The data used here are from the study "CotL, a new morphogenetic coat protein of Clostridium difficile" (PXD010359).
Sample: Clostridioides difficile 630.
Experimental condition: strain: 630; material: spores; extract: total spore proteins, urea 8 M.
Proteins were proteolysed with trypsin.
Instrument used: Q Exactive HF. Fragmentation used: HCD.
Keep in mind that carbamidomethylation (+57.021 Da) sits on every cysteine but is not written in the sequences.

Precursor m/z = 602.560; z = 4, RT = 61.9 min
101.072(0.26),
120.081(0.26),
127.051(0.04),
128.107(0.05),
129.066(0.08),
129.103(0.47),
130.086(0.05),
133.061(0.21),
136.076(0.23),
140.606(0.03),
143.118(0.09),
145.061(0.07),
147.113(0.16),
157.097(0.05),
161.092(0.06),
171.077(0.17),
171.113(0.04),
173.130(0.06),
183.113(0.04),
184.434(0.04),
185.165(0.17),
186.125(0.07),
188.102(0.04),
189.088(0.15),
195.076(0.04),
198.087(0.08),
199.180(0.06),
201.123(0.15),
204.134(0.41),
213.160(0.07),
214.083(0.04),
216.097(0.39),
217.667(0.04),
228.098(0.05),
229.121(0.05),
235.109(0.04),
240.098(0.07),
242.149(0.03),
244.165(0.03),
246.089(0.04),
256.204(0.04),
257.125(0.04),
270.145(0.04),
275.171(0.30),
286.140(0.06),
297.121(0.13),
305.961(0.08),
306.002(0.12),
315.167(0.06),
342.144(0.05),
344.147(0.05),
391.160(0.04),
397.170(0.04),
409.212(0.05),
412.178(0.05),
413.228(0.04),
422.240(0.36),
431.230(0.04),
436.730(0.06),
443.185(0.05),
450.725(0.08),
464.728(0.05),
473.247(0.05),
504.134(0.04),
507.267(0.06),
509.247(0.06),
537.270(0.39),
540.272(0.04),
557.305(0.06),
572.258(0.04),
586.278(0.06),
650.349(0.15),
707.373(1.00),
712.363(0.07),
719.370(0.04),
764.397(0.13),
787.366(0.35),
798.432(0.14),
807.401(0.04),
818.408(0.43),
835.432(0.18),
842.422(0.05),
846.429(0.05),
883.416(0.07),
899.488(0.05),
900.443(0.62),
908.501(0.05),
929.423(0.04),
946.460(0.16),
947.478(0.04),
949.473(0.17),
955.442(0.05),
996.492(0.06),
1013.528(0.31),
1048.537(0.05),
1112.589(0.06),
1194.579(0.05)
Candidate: TNVNKDDILVTSGSQQGLDFAGK, probability 99%
Mods: none | Calculated monoisotopic mass: 2406.2027 Da | Matched intensity: 74% | Protein: Aminotransferase (CD630_36640, Q181R8) | Residues: 88-110 | Observed mass: 2406.211 Da
Annotation:
707.373  y7
900.443  b8
129.103  y1-H2O
818.408  y8-NH3
204.134  y2
537.270  y5
216.097  b2
422.240  y4
787.366  b7
1013.528  b9
275.171  y3
101.072  Q immonium
120.081  F immonium
835.432  y8
185.165  int. LV-CO
171.077  int. TS-H2O
147.113  y1
946.460  y9-NH3
201.123  int. VT
189.088  int. TS
650.349  y6
143.118  int. GL-CO
129.066  int. AG
198.087  b2-H2O
450.725  b8(2+)
145.061  int. SG
883.416  b8-NH3
186.125  y2-H2O
213.160  int. LV
161.092  int. TS-CO
173.130  int. VT-CO
507.267  b9(2+)
286.140  int. GLD
315.167  b3
996.492  b9-NH3
1112.589  b10
557.305  b5
842.422  b16-NH3(2+)
130.086  y1-NH3
409.212  y8-H2O(2+)
229.121  int. DI
344.147  int. DDI
473.247  y9-H2O(2+)
412.178  b4-NH3
1194.579  y12
171.113  int. GL
257.125  int. QQ
183.113  int. VT-H2O
188.102  a2
391.160  int. DFAG
127.051  int. SG-H2O